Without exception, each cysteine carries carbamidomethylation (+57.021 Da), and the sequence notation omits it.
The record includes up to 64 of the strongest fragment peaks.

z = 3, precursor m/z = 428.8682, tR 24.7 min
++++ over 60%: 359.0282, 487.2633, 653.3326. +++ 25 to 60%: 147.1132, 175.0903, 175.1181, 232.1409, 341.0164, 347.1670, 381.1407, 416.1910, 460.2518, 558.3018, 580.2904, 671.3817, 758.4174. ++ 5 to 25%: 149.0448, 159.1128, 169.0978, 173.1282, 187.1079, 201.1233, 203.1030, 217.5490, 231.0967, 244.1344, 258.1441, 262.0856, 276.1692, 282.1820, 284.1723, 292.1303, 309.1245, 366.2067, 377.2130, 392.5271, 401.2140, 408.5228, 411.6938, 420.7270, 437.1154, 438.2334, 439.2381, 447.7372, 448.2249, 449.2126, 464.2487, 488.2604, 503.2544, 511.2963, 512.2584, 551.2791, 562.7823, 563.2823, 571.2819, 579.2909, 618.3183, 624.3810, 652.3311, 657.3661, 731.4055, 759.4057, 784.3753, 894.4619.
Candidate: CTEYLDRAEK
How sure: 0.90
Formula: C53H85N15O20S
Precursor mass error: +0.9 ppm
Matched intensity: 13%
Bonds covered: 6 of 9
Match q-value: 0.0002
Source protein: Vacuolar protein sorting-associated protein 4B (VPS4B, Q0VD48)
Protein positions: 62-71
Observed mass: 1283.583 Da
Residues whose order the peaks leave open: D6-E9
Ions assigned: y1 147.1132 | y2-H2O 258.1441 | b2 262.0856 | y6²⁺ 366.2067 | y7²⁺ 447.7372 | y8-H2O²⁺ 503.2544 | y8²⁺ 512.2584 | y9²⁺ 562.7823 | y9²⁺ isotope 563.2823 | y5 618.3183 | y6 731.4055 | y7 894.4619

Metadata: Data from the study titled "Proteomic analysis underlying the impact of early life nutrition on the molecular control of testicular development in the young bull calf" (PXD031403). Derived from Bos taurus. The sample: material: testes parenchyma. Proteins were proteolysed with trypsin. Fragmentation by HCD; spectra measured on Q Exactive.